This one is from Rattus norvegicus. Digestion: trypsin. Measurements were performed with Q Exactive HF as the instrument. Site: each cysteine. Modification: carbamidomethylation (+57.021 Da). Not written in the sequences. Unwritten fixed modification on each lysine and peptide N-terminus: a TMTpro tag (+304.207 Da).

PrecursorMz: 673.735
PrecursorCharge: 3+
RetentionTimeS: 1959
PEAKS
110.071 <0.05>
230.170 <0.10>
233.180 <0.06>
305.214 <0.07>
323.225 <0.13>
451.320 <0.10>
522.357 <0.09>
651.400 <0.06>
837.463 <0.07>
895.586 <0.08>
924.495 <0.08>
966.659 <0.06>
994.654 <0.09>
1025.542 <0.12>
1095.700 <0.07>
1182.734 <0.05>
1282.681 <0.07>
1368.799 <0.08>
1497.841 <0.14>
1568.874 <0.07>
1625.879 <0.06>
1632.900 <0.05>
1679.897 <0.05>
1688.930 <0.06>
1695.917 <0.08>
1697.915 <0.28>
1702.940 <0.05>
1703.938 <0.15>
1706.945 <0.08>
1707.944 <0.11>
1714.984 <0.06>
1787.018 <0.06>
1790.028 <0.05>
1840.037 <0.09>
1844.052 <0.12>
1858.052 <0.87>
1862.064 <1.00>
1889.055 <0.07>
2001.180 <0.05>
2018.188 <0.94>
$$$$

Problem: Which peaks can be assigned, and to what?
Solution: 451.32: y1, 522.36: y2, 651.40: y3, 837.46: y5, 924.50: y6, 1025.54: y7, 1282.68: y10, 895.59: b3, 994.65: b4, 1095.70: b5, 1182.73: b6, 1368.80: b8, 1497.84: b9, 1568.87: b10, 966.66: a4, 305.21: whole tag

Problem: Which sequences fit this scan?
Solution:
1. KGTVTSGEEAK (0.99)

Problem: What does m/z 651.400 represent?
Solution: m/z 651.400 is due to y3, that is, the last 3 residues (EAK), charge 1+.